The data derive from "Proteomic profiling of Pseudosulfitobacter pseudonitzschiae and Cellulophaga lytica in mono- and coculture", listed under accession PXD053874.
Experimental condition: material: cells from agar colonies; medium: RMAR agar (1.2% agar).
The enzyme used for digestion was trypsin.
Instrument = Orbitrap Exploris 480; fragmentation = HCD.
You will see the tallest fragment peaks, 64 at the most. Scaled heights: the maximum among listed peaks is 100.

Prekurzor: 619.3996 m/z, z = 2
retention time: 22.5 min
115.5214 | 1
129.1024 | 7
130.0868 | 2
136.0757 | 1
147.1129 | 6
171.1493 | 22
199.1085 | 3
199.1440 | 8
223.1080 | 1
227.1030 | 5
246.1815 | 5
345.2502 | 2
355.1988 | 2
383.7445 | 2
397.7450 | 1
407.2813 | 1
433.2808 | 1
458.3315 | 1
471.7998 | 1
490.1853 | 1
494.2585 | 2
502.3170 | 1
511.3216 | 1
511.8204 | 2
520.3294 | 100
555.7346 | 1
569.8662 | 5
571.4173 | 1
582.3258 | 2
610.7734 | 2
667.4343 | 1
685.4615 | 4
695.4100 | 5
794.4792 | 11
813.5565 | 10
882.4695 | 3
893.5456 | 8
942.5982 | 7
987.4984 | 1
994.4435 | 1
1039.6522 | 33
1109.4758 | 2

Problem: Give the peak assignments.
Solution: 129.1024: y1-H2O; 130.0868: y1-NH3; 147.1129: y1; 171.1493: a2; 199.1085: int(PE-CO); 199.1440: b2; 227.1030: int(PE); 246.1815: y2; 345.2502: y3; 355.1988: int(PEK); 407.2813: y7++; 458.3315: y4; 471.7998: y8++; 511.3216: y9-H2O++; 511.8204: y9-NH3++; 520.3294: y9++; 569.8662: y10++; 571.4173: y5; 582.3258: int(PEKNL); 685.4615: y6; 695.4100: int(PEKNLL); 813.5565: y7; 893.5456: b8; 942.5982: y8; 1039.6522: y9

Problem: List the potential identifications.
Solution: VVPEKNLLVVK, almost certain, 99%

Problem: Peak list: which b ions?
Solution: b2 and b8.

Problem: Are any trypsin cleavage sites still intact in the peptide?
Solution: 1 in total, after K5.

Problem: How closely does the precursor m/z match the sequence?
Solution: Theoretical m/z = 619.3976, thus error = +3.3 ppm.